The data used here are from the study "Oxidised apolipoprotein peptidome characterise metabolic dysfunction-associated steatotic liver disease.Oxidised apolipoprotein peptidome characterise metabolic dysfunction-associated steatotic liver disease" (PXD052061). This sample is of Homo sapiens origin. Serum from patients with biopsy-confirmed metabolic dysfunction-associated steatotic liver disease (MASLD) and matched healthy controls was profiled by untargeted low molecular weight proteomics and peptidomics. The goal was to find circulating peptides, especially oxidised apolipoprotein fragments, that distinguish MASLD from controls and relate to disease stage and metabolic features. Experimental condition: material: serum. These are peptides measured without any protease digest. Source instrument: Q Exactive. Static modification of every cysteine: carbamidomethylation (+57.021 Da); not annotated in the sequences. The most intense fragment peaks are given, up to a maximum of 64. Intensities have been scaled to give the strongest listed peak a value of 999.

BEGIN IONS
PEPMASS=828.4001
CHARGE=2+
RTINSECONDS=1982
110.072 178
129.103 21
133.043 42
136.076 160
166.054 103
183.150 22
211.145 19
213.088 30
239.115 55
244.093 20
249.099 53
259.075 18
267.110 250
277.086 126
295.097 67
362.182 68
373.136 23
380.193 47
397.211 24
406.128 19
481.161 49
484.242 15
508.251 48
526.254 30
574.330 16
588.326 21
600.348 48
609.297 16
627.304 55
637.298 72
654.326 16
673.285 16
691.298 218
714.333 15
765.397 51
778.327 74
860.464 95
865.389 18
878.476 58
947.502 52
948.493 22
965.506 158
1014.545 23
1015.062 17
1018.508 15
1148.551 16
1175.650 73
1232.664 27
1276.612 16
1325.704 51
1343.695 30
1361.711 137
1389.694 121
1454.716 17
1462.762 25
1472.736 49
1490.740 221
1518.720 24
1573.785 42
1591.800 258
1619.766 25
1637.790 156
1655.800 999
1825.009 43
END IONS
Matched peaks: 110.072 immonium H | 166.054 y1 | 183.150 internal PL-28 | 211.145 internal PL | 239.115 a2 | 249.099 b2-18 | 267.110 b2 | 277.086 y2-18 | 295.097 y2 | 362.182 b3-18 | 380.193 b3 | 397.211 internal PLGE | 406.128 y3-18 | 481.161 y4 | 508.251 b4 | 526.254 internal PLGEE | 588.326 b10^2 | 609.297 a5 | 627.304 y6-64 | 637.298 b5 | 673.285 y6-18 | 691.298 y6 | 714.333 y7-64 | 765.397 b6 | 778.327 y7 | 860.464 b7-18 | 878.476 b7 | 947.502 b8-18 | 965.506 b8 | 1148.551 y10 | 1175.650 b10 | 1232.664 b11 | 1276.612 y11 | 1325.704 y12-64 | 1343.695 b12-18 | 1361.711 b12 | 1389.694 y12 | 1462.762 a13 | 1472.736 b13-18 | 1490.740 b13 | 1655.800 precursor
Candidates, best first:
  HELQEKLSPLGEEM[Oxidation] (99%)
Modifications: oxidation on M14; Precursor mass error: -1.0 ppm; Share of listed intensity explained: 78%; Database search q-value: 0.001; Protein match: Apolipoprotein A-I (APOA1, P02647); Location: 159-172; Taxon: Homo sapiens; Stretches of unproven order: H1-E2, P9-L10